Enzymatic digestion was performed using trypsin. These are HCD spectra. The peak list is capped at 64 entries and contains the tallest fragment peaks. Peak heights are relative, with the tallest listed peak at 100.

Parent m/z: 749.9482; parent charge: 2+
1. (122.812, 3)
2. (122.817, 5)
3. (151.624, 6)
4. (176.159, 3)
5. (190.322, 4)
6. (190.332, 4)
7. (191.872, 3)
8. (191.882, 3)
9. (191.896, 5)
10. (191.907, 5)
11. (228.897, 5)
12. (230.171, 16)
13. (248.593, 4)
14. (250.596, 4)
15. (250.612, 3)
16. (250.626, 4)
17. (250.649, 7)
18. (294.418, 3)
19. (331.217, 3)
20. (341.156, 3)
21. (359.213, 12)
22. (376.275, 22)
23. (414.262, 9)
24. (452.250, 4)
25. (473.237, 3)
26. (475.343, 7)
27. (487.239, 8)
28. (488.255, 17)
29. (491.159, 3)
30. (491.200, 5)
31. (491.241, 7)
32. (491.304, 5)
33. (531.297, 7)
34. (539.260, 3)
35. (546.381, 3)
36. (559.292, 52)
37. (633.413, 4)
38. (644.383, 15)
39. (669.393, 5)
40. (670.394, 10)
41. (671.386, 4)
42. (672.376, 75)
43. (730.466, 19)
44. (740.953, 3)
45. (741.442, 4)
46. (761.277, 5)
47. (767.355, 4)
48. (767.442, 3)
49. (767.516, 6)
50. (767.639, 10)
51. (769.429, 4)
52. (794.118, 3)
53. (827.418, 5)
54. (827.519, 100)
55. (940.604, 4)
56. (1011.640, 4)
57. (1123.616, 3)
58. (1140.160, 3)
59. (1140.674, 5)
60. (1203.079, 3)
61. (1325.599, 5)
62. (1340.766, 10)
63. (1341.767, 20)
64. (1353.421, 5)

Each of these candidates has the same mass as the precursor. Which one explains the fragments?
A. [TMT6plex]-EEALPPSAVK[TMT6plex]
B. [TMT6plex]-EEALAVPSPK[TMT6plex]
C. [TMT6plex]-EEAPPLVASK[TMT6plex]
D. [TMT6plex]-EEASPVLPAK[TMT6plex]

[TMT6plex]-EEALPPSAVK[TMT6plex], choice A. The matched b and y ions number 16 for A, 11 for B, 9 for C and 8 for D.

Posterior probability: 99%
Fragment assignments:
376.275	y1
475.343	y2
546.381	y3
633.413	y4
730.466	y5
827.519	y6
414.262	y6²⁺
940.604	y7
1011.640	y8
1140.674	y9
359.213	b1
488.255	b2
559.292	b3
672.376	b4
769.429	b5
1123.616	b9
331.217	a1
531.297	a3
644.383	a4
452.250	int. PPSAV
230.171	intact tag